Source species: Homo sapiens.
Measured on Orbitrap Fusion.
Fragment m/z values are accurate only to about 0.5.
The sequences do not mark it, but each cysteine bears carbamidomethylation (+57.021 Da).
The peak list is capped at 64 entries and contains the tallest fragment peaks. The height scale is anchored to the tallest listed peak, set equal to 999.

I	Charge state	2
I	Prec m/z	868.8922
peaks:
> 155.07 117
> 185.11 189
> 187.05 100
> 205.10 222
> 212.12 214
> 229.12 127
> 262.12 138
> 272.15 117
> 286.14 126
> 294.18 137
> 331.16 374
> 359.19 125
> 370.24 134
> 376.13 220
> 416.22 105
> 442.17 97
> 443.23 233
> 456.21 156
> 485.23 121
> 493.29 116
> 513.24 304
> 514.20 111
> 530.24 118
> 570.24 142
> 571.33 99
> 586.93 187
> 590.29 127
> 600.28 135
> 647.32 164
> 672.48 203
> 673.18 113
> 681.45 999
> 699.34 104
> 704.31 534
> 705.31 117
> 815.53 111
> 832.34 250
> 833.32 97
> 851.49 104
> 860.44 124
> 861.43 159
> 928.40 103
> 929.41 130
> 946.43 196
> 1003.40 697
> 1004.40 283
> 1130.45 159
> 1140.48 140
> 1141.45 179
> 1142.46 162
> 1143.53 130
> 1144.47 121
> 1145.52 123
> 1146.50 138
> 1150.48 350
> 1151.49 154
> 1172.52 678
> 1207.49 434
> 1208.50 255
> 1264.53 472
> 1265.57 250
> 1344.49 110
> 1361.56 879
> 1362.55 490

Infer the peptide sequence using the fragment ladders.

The precursor ion at m/z 868.8922 carries charge 2+, so its neutral mass is 1735.770 Da.

The y ladder begins at 19.018 (water plus a proton) and is read from the C-terminus:
y ion 185.11: +166.09 = an unresolved gap
y ion 272.15: +87.04 = S
y ion 443.23: +171.08 = a mass that would fit G + N
y ion 590.29: +147.06 = F
y ion 647.32: +57.03 = G
y ion 704.31: +56.99 = G
y ion 832.34: +128.03 = K/Q
y ion 946.43: +114.09 = N
y ion 1003.40: +56.97 = G
y ion 1150.48: +147.08 = F
y ion 1207.49: +57.01 = G
y ion 1264.53: +57.04 = G
y ion 1361.56: +97.03 = P
Taking the last y ion from MH+ leaves 375.22 = an unresolved gap

Stepping through the b ions from the N-terminus, beginning from a proton (1.007):
b2 205.10: +204.09 = a mass that would fit F + G, or G + M(+15.99)
b3 262.12: +57.02 = G
b4 376.13: +114.01 = N
b6 530.24: +154.11 = a mass that would fit G + P

So far the sequence reads {204.09}GNPGGFGN(K/Q)GGF{171.08}S{166.09}, with masses in place of the unread parts.

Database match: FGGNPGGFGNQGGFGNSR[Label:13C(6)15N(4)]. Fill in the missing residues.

The gap of 204.09 is FG, calculated 204.090.
The gap of 171.08 is GN, calculated 171.064.
The gap of 166.09 is R[Label:13C(6)15N(4)], calculated 166.109.
Calculated mass 1735.769 Da; observed 1735.770 Da.

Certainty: high
Fragment ions: 185.11 is y1, 187.05 is b2-H2O, 205.10 is b2, 262.12 is b3, 272.15 is y2, 359.19 is b4-NH3, 376.13 is b4, 443.23 is y4, 456.21 is b5-NH3, 513.24 is b6-NH3, 514.20 is b6-NH3 iso1, 530.24 is b6, 570.24 is b7-NH3, 590.29 is y5, 647.32 is y6, 681.45 is y14^2, 704.31 is y7, 705.31 is y7 iso1, 832.34 is y8, 833.32 is y8 iso1, 928.40 is y9-H2O, 929.41 is y9-NH3, 946.43 is y9, 1003.40 is y10, 1004.40 is y10 iso1, 1130.45 is b13-NH3, 1150.48 is y11, 1151.49 is y11 iso1, 1207.49 is y12, 1208.50 is y12 iso1, 1264.53 is y13, 1265.57 is y13 iso1, 1361.56 is y14, 1362.55 is y14 iso1